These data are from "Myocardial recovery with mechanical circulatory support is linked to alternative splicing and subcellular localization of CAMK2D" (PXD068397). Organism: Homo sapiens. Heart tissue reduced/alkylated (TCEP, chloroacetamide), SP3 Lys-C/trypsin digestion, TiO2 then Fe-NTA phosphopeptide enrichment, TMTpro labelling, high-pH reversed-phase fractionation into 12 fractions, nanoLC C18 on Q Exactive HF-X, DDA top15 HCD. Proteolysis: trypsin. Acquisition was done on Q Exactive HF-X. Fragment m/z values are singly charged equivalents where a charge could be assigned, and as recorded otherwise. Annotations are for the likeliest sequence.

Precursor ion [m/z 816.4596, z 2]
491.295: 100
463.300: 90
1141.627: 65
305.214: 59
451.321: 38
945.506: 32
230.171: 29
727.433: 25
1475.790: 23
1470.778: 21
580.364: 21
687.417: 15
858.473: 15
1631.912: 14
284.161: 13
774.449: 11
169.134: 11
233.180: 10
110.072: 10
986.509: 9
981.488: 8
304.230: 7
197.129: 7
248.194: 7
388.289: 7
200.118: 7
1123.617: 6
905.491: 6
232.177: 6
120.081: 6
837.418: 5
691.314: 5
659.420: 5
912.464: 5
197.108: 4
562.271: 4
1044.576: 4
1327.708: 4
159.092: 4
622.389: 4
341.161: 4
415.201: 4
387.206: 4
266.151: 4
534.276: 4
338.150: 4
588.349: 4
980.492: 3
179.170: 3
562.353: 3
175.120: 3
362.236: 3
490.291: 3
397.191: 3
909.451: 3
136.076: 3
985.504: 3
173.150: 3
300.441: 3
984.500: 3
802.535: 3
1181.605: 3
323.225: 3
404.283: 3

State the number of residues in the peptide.
Residue count: 8.

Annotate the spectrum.
b(1)	491.30
a(1)	463.30
y(7)	1141.63
whole tag	305.21
y(1)	451.32
y(5)	945.51
y(3)	727.43
y(2)	580.36
b(3)	687.42
y(4)	858.47
prec	1631.91
int PVS	284.16
b(4)	774.45
int PV-CO	169.13
int PV	197.13
y(7)-H2O	1123.62
b(5)	905.49
Imm-F	120.08
int PVSMFE	691.31
a(3)	659.42
int PVSMF	562.27
y(6)	1044.58
Imm-W	159.09
int PVSM	415.20
int PVS-H2O	266.15
b(2)	588.35
y(2)-H2O	562.35
b(7)	1181.61

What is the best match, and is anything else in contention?
[+304.2071]-WPVSMFEK[+304.2071]
Confidence: 99%